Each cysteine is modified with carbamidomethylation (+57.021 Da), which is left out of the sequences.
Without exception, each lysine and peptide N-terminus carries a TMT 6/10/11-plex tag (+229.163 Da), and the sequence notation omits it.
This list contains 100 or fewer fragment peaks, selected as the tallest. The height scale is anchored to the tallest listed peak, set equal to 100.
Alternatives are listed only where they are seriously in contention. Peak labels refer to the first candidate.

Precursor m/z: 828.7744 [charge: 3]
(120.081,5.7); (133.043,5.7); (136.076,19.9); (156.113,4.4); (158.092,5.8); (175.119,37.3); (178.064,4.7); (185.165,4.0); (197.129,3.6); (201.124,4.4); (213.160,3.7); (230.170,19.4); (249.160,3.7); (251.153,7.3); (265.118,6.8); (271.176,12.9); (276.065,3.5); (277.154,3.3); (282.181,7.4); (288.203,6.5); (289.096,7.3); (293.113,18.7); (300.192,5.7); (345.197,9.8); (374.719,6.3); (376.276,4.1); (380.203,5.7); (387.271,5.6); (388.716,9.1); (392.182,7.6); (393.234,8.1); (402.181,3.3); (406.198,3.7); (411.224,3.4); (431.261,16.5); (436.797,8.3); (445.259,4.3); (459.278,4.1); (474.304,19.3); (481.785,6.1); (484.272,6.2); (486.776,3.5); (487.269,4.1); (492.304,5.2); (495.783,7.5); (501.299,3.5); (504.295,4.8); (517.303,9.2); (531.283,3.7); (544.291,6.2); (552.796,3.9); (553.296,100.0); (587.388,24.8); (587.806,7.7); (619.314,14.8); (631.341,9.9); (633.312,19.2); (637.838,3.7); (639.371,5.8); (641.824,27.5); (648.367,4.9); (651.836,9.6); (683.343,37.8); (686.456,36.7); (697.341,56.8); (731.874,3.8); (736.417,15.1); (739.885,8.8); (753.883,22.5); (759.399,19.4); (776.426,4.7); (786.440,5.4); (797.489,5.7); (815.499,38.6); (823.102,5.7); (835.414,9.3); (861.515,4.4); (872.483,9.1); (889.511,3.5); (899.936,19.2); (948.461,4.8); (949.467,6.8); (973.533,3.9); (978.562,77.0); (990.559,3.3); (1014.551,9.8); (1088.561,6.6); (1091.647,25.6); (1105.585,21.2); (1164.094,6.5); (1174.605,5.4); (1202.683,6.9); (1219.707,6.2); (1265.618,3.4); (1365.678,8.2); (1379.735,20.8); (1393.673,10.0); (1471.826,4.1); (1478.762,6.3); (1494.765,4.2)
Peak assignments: imm F at 120.081, imm C(cam) at 133.043, imm Y at 136.076, y1-NH3 at 158.092, y1 at 175.119, int. VL-CO at 185.165, int. LS at 201.124, int. VL at 213.160, intact tag at 230.170, int. IY-CO at 249.160, b2++ at 251.153, int. YE-CO at 265.118, y2-NH3 at 271.176, int. DC at 276.065, int. IY at 277.154, int. VLS-H2O at 282.181, y2 at 288.203, int. CQ at 289.096, int. YE at 293.113, int. VLS at 300.192, b1 at 345.197, b4-NH3++ at 380.203, y3 at 387.271, b4++ at 388.716, int. YEV at 392.182, int. CQI at 402.181, int. IYE at 406.198, b5++ at 445.259, y4 at 474.304, b2-NH3 at 484.272, b6-H2O++ at 486.776, b6-NH3++ at 487.269, b6++ at 495.783, b2 at 501.299, b7-H2O++ at 544.291, b7++ at 553.296, y5 at 587.388, b3-NH3 at 631.341, b8++ at 633.312, b3 at 648.367, y6 at 686.456, b9++ at 697.341, b10++ at 753.883, b4-NH3 at 759.399, b4 at 776.426, y7-H2O at 797.489, y7 at 815.499, p-NH3+++ at 823.102, b11++ at 835.414, a5 at 861.515, b5-NH3 at 872.483, b5 at 889.511, b12++ at 899.936, b13++ at 949.467, b6-NH3 at 973.533, y8 at 978.562, b6 at 990.559, b7-NH3 at 1088.561, y9 at 1091.647, b7 at 1105.585, y10-NH3 at 1202.683, y10 at 1219.707, b8 at 1265.618, a9 at 1365.678, y11 at 1379.735, b9 at 1393.673, y12 at 1494.765
Interpretation: DRFQLTDCQIYEVLSVIR [confident]
Error: -1.3 ppm
Matched intensity: 76%
Cleavages seen: 17 of 17
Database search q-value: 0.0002
Source protein: Dihydropyrimidinase-related protein 2 (DPYSL2, Q16555)
Residues: 172-189
Precursor neutral mass: 2483.301 Da
Order not shown by the fragments: none

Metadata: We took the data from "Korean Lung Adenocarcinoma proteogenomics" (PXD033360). Origin (species): Homo sapiens. Proteogenomic study of lung adenocarcinoma in never-smokers lacking EGFR and ALK alterations, integrating genome, transcriptome and TMT-based proteome and phosphoproteome of tumors and adjacent normal tissue. Tumors were classified into proliferation, immune, angiogenesis and metabolism subgroups with distinct outcomes. Each run is one high-pH fraction of a TMT 10-plex set mixing several patients' samples. Conditions of this sample: material: lung tissue; clinical group: never-smoker lung adenocarcinoma without EGFR or ALK alteration; extract: tryptic peptides, high-pH reversed-phase fraction, global proteome; fraction: 3. Peptides were produced with trypsin as the protease. Instrument: Q Exactive (fragmentation by HCD).